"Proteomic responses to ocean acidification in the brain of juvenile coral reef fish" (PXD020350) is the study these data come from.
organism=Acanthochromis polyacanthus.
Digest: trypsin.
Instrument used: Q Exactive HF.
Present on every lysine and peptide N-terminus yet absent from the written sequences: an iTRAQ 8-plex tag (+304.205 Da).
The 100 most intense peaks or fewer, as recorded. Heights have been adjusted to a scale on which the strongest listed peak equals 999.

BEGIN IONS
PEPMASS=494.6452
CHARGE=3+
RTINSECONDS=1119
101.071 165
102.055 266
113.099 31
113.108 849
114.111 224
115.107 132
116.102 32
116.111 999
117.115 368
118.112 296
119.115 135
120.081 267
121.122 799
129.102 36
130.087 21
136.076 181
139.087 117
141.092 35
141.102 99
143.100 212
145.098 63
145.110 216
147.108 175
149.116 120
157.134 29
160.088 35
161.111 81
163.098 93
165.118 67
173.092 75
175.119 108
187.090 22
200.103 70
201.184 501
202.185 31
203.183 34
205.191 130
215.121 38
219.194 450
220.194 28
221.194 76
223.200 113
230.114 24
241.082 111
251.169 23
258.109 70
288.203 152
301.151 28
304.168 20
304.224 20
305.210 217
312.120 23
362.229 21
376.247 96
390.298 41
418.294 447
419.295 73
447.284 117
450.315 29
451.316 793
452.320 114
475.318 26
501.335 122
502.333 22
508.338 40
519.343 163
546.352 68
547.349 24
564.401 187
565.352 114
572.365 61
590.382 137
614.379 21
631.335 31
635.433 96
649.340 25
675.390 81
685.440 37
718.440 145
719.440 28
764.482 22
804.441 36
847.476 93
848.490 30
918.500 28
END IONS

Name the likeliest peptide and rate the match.
* ITAQEALK 90%

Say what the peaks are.
116.111 [reporter ion], 113.108 [reporter ion], 121.122 [reporter ion], 451.316 [y1], 418.294 [b1], 117.115 [reporter ion], 118.112 [reporter ion], 102.055 [E immonium], 114.111 [reporter ion], 305.210 [intact tag], 564.401 [y2], 101.071 [Q immonium], 519.343 [b2], 718.440 [b4], 590.382 [b3], 119.115 [reporter ion], 115.107 [reporter ion], 501.335 [b2-H2O], 452.320 [y1 isotope], 635.433 [y3], 847.476 [b5], 419.295 [b1 isotope], 572.365 [b3-H2O], 390.298 [a1], 116.102 [reporter ion], 301.151 [int(TAQ)], 719.440 [b4 isotope], 918.500 [b6], 764.482 [y4]

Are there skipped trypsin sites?
Zero.